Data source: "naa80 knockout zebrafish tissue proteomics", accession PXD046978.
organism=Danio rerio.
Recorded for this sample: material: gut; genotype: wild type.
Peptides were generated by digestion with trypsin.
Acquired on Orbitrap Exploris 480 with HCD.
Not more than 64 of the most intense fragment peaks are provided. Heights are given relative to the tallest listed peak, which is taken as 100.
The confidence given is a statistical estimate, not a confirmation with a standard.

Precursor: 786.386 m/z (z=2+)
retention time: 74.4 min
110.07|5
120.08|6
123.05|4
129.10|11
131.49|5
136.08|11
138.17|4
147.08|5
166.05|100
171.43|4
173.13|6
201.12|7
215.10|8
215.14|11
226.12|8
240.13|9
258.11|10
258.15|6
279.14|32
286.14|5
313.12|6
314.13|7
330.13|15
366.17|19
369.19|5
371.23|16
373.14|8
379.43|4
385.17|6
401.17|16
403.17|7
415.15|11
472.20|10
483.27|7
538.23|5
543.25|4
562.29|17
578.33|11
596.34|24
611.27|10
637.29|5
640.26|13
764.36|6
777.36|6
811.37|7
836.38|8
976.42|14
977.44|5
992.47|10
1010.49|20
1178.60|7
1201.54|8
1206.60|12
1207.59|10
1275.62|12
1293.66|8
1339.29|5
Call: EKLPQPSDDPVSLM(ox)
Confidence in the match: secure, 99%
Modifications: oxidation on M14
Chemical formula: C67H110N16O25S
Calculated monoisotopic mass: 1570.7549 Da
Intensity explained: 60%
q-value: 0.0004
Observed mass: 1570.757 Da
Peptide ends: one end was not made by the enzyme
Order not shown by the fragments: E1-K2, P4-Q5, P6-D9, P10-V11
What each peak is:
110.07|5 "?"
120.08|6 "?"
123.05|4 "?"
129.10|11 "?"
131.49|5 "?"
136.08|11 "?"
138.17|4 "?"
147.08|5 "?"
166.05|100 "y1+"
171.43|4 "?"
173.13|6 "int. SL-CO"
201.12|7 "int. SL"
215.10|8 "?"
215.14|11 "y2-CH4SO+"
226.12|8 "int. PQ"
240.13|9 "b2-H2O+"
258.11|10 "?"
258.15|6 "b2+"
279.14|32 "y2+"
286.14|5 "?"
313.12|6 "?"
314.13|7 "?"
330.13|15 "?"
366.17|19 "y3+"
369.19|5 "?"
371.23|16 "b3+"
373.14|8 "?"
379.43|4 "?"
385.17|6 "?"
401.17|16 "?"
403.17|7 "?"
415.15|11 "int. PSDD"
472.20|10 "?"
483.27|7 "?"
538.23|5 "?"
543.25|4 "?"
562.29|17 "y5+"
578.33|11 "b5-H2O+"
596.34|24 "b5+"
611.27|10 "?"
637.29|5 "?"
640.26|13 "int. PQPSDD"
764.36|6 "?"
777.36|6 "?"
811.37|7 "?"
836.38|8 "?"
976.42|14 "y9+"
977.44|5 "?"
992.47|10 "b9-H2O+"
1010.49|20 "b9+"
1178.60|7 "a11+"
1201.54|8 "y11+"
1206.60|12 "b11+"
1207.59|10 "?"
1275.62|12 "b12-H2O+"
1293.66|8 "?"
1339.29|5 "?"